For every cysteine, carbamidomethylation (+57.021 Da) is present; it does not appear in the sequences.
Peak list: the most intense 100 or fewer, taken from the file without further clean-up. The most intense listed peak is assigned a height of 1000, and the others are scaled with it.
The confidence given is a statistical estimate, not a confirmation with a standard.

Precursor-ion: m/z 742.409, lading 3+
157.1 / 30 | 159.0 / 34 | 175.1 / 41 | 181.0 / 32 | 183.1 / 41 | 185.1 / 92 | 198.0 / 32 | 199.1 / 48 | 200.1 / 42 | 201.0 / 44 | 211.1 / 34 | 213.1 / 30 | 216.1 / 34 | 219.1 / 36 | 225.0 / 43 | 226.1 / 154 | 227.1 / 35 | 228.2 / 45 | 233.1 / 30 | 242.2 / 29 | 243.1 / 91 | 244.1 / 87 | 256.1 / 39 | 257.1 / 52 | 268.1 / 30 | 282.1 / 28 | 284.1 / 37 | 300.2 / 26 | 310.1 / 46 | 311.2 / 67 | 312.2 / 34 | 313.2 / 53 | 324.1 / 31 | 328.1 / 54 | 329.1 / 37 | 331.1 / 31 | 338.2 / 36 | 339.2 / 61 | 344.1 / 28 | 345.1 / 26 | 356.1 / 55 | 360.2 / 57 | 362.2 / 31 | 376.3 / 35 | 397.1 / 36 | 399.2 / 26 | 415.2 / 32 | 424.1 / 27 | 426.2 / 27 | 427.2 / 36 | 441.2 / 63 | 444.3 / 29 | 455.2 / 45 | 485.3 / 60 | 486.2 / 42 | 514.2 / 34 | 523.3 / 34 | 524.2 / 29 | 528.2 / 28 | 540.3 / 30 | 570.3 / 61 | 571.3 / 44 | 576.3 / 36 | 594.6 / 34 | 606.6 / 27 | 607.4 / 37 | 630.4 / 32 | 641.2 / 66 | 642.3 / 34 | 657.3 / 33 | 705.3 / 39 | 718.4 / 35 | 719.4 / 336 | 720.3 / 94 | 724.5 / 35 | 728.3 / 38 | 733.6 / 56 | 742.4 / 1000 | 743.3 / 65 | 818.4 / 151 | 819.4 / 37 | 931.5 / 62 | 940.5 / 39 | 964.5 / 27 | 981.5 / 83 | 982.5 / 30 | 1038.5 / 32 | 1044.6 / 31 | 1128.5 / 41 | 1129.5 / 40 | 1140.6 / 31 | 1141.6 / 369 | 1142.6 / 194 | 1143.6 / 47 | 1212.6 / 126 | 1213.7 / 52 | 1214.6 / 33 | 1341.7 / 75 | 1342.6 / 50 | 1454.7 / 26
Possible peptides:
  GSVISPTELEAPILVPHTAQR[+10.0083] [confident, 99%]
Calculated monoisotopic mass: 2224.2091 Da | Source protein: Vacuolar protein sorting-associated protein 52 homolog (VPS52, Q8N1B4) | Location: 351-371 | Measured neutral mass: 2224.205 Da | Stretches of unproven order: G1-S5, P6-E8, P16-H17, T18-A19
Fragment assignments:
185.1	y1
216.1	a3
226.1	b3-H2O
243.1	y4 2+
313.2	y2
339.2	b4-H2O
360.2	y6 2+
426.2	b5-H2O
444.3	b5
485.3	y4
719.4	y6
720.3	y6 M+1
818.4	y7
819.4	y7 M+1
931.5	y8
1044.6	y9
1141.6	y10
1142.6	y10 M+1
1212.6	y11
1213.7	y11 M+1
1341.7	y12
1342.6	y12 M+1
1454.7	y13

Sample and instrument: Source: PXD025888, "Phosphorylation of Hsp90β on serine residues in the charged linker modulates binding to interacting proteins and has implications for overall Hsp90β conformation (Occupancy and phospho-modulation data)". Sample species: Homo sapiens. Mass spectrometer: Orbitrap Fusion. Fragment tolerance: 0.5 m/z.